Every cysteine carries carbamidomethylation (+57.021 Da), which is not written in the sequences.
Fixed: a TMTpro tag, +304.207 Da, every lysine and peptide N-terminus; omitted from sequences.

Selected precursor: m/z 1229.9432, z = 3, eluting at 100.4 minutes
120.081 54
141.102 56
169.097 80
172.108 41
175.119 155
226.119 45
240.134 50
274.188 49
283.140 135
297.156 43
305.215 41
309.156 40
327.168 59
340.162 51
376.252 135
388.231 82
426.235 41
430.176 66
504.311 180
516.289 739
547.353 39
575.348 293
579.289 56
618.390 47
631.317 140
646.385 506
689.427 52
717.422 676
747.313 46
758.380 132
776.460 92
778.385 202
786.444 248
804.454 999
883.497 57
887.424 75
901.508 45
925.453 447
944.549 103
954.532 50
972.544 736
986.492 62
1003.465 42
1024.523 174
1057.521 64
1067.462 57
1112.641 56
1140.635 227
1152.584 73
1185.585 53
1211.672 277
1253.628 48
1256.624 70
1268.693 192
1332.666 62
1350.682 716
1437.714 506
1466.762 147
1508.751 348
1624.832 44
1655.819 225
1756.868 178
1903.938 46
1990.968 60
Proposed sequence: AQAAASPAPAAGP[+15.9949]GQMSFTFASPTQVFFDGANVR (confidence 60%) or AQAAASPAPAAGPGQM[+15.9949]SFTFASPTQVFFDGANVR (confidence 40%)
The peaks do not settle the modification site.
Neutral mass: 3686.808 Da
Annotated peaks under the best match:
- imm. F, 120.081
- internal PA-CO, 141.102
- internal PA, 169.097
- y1, 175.119
- internal APA, 240.134
- y2, 274.188
- internal PAAG, 297.156
- whole tag, 305.215
- internal PTQ-H2O, 309.156
- internal PTQ, 327.168
- b1, 376.252
- y3, 388.231
- internal PTQV, 426.235
- internal P[+15.9949]GQM, 430.176
- b2, 504.311
- y5, 516.289
- a3, 547.353
- b3, 575.348
- a4, 618.390
- y6, 631.317
- b4, 646.385
- a5, 689.427
- b5, 717.422
- a6, 776.460
- y7, 778.385
- b6-H2O, 786.444
- b6, 804.454
- b7-H2O, 883.497
- b7, 901.508
- y8, 925.453
- a8, 944.549
- b8-H2O, 954.532
- b8, 972.544
- y9, 1024.523
- a10, 1112.641
- b10, 1140.635
- y10, 1152.584
- b11, 1211.672
- y11, 1253.628
- b12, 1268.693
- y12-H2O, 1332.666
- y12, 1350.682
- y13, 1437.714
- y14, 1508.751
- y15, 1655.819
- y16, 1756.868
- y17, 1903.938
- y18, 1990.968

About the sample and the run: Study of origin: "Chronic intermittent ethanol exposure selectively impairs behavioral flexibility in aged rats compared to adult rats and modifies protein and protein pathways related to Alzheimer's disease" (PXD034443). Derived from Rattus norvegicus. Sample details: material: hippocampus; time: young adult (8 weeks old at start); tmt mix: ethanol gavage and water gavage rats; fraction: 6. Enzymatic digestion was performed using trypsin. Instrument for these spectra: Q Exactive HF.